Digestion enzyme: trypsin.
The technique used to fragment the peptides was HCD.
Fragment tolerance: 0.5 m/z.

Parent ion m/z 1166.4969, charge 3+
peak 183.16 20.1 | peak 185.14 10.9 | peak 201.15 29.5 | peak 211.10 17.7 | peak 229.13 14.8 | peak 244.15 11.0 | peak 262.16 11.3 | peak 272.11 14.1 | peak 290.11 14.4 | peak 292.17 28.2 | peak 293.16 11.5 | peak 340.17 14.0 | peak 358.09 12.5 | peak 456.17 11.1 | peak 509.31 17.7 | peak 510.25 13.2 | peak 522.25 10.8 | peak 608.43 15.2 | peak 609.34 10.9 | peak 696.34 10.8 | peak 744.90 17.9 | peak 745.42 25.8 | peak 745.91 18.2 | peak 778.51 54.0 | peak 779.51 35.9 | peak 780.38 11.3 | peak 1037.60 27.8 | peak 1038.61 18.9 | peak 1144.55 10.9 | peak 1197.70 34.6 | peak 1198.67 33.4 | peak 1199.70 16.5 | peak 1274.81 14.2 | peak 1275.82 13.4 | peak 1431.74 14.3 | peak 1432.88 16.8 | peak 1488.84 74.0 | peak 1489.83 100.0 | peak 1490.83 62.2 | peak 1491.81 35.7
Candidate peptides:
#1 EVEC(cam)TTYSEIC(cam)TMEYLPH(cam)C(cam)GSDGIVYGNR (prob. 30%)
#2 EVEC(cam)TTYSEIC(cam)TMEYIPHC(cam)GSD(cam)GIVYGNR (prob. 10%)
Fragment ions for the first candidate: 201.15 a2+, 211.10 b2-H2O+, 229.13 b2+, 340.17 b3-H2O+, 509.31 y4+, 608.43 y5+, 696.34 y12++, 744.90 y13++, 778.51 y7+, 1037.60 y10+, 1038.61 y10+ isotope, 1197.70 y11+, 1488.84 y13+